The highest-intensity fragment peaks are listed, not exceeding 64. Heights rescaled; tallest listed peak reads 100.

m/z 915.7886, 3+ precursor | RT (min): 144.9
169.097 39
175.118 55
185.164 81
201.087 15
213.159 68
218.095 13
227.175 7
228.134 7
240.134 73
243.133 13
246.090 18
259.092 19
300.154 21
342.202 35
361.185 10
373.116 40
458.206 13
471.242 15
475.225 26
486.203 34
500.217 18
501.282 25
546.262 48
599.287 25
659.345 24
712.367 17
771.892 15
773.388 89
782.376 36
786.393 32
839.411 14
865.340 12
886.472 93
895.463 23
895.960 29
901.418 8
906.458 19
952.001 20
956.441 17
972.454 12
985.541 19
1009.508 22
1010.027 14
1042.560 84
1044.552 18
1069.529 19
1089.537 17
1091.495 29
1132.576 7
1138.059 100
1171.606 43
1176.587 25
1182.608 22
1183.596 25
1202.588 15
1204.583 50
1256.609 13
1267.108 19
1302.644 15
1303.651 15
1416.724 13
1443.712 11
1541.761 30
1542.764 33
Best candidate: unassigned
Precursor neutral mass: 2744.344 Da

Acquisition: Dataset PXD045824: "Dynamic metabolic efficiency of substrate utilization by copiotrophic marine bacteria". Organisms in this study: Alteromonas macleodii and Ruegeria pomeroyi DSS-3. Conditions of this sample: strain: DSS-3; material: cells; medium: acetate. Proteins were subjected to digestion with trypsin. The mass spectrometer was Orbitrap Fusion.